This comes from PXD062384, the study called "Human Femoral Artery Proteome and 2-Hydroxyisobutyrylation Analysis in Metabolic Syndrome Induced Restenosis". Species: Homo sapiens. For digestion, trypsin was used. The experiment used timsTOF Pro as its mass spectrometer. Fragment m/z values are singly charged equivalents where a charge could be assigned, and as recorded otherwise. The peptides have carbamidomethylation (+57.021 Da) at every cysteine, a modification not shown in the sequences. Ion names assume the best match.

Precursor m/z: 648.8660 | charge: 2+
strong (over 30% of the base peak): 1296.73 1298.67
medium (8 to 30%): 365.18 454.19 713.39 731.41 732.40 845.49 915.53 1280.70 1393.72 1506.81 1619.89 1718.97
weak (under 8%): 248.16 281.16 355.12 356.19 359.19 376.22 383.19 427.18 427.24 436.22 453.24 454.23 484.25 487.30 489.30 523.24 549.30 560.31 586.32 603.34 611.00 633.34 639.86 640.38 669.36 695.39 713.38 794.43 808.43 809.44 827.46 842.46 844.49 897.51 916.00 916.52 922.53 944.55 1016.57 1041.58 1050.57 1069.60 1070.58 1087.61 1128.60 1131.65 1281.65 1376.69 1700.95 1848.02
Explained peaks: none
Matches: no reliable match
Neutral mass: 1295.717 Da